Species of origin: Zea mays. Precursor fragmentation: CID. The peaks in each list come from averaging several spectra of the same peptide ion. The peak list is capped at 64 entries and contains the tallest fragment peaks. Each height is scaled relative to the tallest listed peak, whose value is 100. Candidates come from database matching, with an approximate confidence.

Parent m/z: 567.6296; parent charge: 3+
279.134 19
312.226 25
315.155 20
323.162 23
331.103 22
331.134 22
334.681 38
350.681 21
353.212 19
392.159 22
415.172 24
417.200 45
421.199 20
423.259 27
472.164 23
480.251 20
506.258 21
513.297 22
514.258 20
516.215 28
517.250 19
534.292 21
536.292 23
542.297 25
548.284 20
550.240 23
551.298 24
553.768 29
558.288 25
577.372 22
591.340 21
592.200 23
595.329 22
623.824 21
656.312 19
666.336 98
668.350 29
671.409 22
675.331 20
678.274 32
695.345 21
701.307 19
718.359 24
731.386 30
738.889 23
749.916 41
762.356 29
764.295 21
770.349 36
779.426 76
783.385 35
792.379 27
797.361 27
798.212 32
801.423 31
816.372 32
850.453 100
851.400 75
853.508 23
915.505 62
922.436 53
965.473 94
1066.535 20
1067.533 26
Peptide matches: {"VGYTITTDALDQLYK": "99%"}
Modifications: none | Calculated mass: 1699.8669 Da | Residues the ladder does not order: G2-T4, L13-K15
Fragment annotation: int(DALD) at 415.172, b4 at 421.199, y3 at 423.259, b5 at 534.292, y4 at 551.298, y5 at 666.336, b7-18 at 718.359, y6 at 779.426, y14-18^2+ at 792.379, y14^2+ at 801.423, y7 at 850.453, b8 at 851.400, b9 at 922.436, y8 at 965.473, y9 at 1066.535, y9 isotope at 1067.533